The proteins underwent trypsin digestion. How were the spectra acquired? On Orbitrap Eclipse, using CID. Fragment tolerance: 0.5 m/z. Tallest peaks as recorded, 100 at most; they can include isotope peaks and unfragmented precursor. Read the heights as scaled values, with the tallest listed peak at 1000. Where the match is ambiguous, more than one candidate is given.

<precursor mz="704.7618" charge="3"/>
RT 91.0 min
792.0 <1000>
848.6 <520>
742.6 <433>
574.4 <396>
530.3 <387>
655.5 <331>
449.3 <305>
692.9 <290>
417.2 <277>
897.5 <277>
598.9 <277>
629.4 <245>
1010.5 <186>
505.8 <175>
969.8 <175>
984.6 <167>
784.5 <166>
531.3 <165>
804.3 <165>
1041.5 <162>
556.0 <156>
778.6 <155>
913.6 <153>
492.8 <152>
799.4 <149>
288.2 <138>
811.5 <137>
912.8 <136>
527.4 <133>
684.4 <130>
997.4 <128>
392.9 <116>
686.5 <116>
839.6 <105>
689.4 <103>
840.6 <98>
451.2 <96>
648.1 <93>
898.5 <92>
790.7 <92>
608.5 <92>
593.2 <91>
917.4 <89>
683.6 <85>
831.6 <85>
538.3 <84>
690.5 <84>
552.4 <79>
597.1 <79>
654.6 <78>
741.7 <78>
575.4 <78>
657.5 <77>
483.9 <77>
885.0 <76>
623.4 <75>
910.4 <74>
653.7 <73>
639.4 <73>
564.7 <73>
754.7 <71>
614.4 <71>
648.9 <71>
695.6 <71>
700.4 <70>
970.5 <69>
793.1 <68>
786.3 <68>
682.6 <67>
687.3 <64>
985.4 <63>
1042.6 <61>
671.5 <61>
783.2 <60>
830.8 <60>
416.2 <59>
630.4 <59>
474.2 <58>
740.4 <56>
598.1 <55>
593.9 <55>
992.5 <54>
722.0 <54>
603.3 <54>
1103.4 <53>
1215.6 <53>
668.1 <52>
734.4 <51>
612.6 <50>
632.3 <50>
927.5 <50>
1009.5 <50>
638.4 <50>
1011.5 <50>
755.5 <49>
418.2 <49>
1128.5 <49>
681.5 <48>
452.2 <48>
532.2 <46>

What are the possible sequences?
[TMTpro]-VAVPLLSSGGQVAVLELR, probability 99%

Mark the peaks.
792.0 b14++, 848.6 b15++, 742.6 b13++, 574.4 b3, 530.3 y4, 449.3 b6++, 417.2 y3, 897.5 b6, 629.4 y5, 969.8 b17++, 984.6 y9 or b7, 784.5 b5, 531.3 y4 isotope, 1041.5 y10, 556.0 b9-H2O++ or y11-H2O++, 492.8 y9++ or b7++, 799.4 y7, 288.2 y2, 839.6 b15-H2O++, 898.5 b6 isotope, 608.5 y12++, 593.2 b10++, 575.4 b3 isotope, 910.4 y8-NH3, 700.4 y6, 1042.6 y10 isotope, 671.5 b4, 630.4 y5 isotope, 1215.6 y12, 927.5 y8, 418.2 y3 isotope

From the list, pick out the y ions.
y2, y3, y4, y5, y6, y7, y8, y10 and y12.

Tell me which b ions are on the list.
b3, b4, b5, b6, b10, b13, b14, b15 and b17.

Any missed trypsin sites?
Missed cleavages: none.